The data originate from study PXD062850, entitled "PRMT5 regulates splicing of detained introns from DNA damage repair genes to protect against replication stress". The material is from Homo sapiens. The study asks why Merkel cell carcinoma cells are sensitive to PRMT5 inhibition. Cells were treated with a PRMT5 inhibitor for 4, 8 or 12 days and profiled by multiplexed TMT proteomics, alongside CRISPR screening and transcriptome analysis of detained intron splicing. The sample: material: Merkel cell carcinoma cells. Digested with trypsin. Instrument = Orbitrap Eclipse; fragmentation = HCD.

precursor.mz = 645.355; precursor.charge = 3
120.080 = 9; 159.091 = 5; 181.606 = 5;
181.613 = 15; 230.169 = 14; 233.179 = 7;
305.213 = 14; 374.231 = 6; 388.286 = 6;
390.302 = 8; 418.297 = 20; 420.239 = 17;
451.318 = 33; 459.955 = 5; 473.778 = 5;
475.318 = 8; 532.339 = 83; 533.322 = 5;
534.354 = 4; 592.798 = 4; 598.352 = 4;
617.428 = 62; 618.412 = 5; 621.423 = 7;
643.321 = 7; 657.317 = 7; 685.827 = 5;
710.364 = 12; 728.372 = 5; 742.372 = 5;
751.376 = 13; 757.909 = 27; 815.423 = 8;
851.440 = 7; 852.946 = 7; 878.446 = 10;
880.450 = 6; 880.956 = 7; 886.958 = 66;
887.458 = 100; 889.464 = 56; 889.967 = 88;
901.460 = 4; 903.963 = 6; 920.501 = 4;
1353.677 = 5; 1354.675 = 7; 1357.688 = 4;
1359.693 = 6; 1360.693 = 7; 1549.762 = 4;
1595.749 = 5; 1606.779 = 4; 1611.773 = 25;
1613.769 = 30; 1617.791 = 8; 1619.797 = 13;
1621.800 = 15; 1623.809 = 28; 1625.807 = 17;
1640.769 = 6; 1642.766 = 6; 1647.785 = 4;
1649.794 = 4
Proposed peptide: no confident match
Measured neutral mass: 1933.043 Da